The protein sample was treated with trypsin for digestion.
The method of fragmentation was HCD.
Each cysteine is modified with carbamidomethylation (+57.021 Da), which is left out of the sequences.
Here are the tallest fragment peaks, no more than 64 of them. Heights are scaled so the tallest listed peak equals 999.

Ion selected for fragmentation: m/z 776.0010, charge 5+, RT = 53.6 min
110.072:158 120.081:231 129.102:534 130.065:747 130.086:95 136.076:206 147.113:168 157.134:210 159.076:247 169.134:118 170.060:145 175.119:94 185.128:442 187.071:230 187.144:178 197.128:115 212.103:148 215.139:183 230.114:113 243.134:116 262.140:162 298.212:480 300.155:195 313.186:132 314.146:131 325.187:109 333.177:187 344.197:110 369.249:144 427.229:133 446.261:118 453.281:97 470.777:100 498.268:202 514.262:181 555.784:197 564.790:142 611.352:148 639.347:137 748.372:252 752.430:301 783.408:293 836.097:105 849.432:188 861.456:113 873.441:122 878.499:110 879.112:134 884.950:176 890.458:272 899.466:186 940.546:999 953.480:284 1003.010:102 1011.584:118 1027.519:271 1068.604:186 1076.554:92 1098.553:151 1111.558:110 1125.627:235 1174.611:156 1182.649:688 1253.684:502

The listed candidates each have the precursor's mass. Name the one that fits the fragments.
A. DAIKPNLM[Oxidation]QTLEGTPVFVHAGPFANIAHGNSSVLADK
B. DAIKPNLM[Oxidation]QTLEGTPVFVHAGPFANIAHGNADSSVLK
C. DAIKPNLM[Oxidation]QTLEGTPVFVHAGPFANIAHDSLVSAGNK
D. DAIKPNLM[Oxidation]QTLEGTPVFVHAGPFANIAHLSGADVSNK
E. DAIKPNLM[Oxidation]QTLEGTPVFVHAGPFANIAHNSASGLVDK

Candidate A: DAIKPNLM[Oxidation]QTLEGTPVFVHAGPFANIAHGNSSVLADK.

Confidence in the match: very high, 99%
Fragment ions:
- 110.072: immonium H
- 120.081: immonium F
- 129.102: y1-H2O
- 130.086: y1-NH3
- 147.113: y1
- 159.076: a2
- 187.071: b2
- 262.140: y2
- 300.155: b3
- 325.187: internal-PNL
- 333.177: y3
- 344.197: internal-PVF
- 446.261: y4
- 453.281: internal-IKPN
- 514.262: b9 2+
- 555.784: b10-H2O 2+
- 564.790: b10 2+
- 611.352: a6
- 639.347: b6
- 752.430: b7
- 783.408: y23 3+
- 836.097: y25 3+
- 849.432: y17 2+
- 879.112: y26 3+
- 884.950: y18 2+
- 890.458: y9
- 899.466: b8
- 953.480: y19 2+
- 1003.010: y20 2+
- 1027.519: b9
- 1076.554: y21 2+
- 1098.553: y11
- 1174.611: y23 2+